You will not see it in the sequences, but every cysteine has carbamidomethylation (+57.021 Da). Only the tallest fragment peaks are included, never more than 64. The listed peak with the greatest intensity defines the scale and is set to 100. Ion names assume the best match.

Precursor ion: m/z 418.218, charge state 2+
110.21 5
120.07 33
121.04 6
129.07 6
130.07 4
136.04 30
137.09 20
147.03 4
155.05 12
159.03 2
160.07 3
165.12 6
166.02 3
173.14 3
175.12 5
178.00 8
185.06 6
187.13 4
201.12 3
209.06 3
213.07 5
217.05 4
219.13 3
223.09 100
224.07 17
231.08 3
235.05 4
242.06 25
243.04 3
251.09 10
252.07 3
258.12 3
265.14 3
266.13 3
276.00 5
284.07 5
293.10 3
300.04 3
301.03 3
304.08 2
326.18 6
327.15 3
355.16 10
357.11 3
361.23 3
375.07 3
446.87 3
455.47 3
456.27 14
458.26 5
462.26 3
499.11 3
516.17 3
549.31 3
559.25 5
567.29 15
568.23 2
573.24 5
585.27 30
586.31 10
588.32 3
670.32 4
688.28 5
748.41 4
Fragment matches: 155.05 y1, 242.06 y2, 355.16 y3, 456.27 y4, 585.27 y5, 748.41 y6, 251.09 b2, 567.29 y5-H2O, 223.09 a2, 136.04 immonium Y, 586.31 y5 isotope
Match: SYETLSK(+8)
Probability correct: 0.99
Theoretical neutral mass: 834.4214 Da; Backbone bonds with an ion: 6 of 6; Measured neutral mass: 834.421 Da; Residues the ladder does not order: none

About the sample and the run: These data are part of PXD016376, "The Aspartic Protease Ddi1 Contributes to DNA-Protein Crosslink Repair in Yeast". This sample is of Saccharomyces cerevisiae origin. Recorded for this sample: material: chromatin fraction. Cleavage enzyme: trypsin. The instrument in this experiment was Orbitrap Fusion; ions were fragmented by HCD. Fragment m/z values are accurate only to about 0.5.